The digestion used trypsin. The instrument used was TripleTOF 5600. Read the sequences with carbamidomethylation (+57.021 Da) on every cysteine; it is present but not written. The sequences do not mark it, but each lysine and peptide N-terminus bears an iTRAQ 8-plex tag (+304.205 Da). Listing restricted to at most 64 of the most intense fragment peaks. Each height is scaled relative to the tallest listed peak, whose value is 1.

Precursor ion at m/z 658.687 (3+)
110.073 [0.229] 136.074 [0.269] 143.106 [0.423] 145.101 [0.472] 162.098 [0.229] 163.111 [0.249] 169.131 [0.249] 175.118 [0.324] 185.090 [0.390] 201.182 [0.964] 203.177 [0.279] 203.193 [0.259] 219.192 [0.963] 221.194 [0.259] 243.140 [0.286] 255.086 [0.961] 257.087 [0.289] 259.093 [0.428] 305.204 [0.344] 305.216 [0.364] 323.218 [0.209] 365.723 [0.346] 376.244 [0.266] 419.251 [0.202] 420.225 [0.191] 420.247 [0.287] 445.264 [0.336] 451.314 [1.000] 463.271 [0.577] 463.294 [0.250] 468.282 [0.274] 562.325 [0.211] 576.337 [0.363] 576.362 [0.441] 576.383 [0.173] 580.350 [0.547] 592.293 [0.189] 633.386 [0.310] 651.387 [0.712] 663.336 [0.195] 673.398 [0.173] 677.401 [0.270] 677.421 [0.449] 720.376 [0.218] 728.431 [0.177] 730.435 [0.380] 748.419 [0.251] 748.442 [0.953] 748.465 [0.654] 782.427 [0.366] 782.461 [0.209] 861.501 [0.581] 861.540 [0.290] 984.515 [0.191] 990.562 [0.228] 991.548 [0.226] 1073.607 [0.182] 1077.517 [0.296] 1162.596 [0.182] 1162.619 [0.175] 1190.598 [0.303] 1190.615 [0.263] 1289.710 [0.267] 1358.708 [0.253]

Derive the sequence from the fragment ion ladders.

Given a precursor m/z of 658.687 and a charge of 3+, the neutral mass equals 1973.039 Da.

Beginning at water plus a proton (19.018), read the y ions from the C-terminus:
y1 451.314: +432.296 = K(+304.21)
y2 580.350: +129.036 = E
y3 651.387: +71.037 = A
y4 782.427: +131.040 = M
y6 984.515: +202.088 = possibly A + M, or T + T (order not shown)
The whole peptide (MH+) lies 989.53 above the last y ion, matching an unread stretch

b ladder from the N-terminus, baseline proton = 1.007:
b2 463.271: +462.264 = possibly A + S, or G + T, after taking off the terminal +304.21 (order not shown)
b3 576.362: +113.091 = L/I
b4 677.401: +101.039 = T
b5 748.442: +71.041 = A
b6 861.540: +113.098 = L/I

The complement of y 984.515 lies 129.00 from b 861.540: E

Reading, N- to C-terminus: <gap 462.264>LTALE<gap 202.088>MAEK (unresolved stretches are given as masses). L is written for L/I.

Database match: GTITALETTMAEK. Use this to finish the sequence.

The gap of 462.264 is (+304.21)-GT, calculated 462.275.
The gap of 202.088 is TT, calculated 202.095.
The peptide's calculated mass is 1973.096 Da.

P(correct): 99%
Marked peaks: intact tag = 305.204; b2-H2O = 445.264; y1 = 451.314; b2 = 463.271; b3 = 576.362; y2 = 580.350; y3-H2O = 633.386; y3 = 651.387; b4 = 677.401; b5-H2O = 730.435; b5 = 748.442; y4 = 782.427; b6 = 861.540; y6 = 984.515; b7 = 990.562; b8-H2O = 1073.607